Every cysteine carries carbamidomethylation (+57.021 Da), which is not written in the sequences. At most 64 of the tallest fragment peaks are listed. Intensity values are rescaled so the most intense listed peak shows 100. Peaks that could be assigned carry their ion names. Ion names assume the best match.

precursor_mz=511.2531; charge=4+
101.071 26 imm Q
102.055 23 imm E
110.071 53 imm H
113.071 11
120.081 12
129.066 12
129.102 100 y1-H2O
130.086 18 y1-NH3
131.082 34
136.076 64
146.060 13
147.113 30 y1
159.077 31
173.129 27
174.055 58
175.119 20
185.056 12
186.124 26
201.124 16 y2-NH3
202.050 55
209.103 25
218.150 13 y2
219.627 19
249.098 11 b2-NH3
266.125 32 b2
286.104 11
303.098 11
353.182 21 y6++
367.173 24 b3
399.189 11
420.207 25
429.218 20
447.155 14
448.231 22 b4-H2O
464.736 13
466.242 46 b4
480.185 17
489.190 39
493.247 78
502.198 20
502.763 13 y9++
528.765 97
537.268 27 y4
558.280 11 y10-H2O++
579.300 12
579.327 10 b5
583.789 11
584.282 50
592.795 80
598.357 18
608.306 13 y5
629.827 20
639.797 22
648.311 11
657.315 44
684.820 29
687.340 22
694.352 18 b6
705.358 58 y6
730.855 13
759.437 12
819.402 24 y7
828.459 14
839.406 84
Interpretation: HQTVLDNTEGKNPAEW(+3.99)AK (prob. 0.85); alternatively something unlisted (prob. 0.15)
Mods: oxidation to kynurenine on W16 | Chemical formula: C87H136N26O31 | Calculated monoisotopic mass: 2040.9865 Da | Precursor error: -1.6 ppm | Intensity explained: 33% | Bond coverage: 12 of 17 | Precursor neutral mass: 2040.983 Da | Order not shown by the fragments: H1-Q2, N7-E9, G10-K11, E15-W16

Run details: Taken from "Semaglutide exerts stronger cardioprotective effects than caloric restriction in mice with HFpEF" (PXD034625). The sample was taken from Mus musculus. Conditions of this sample: material: blood plasma. Proteins were proteolysed with trypsin. Peptides were fragmented with HCD.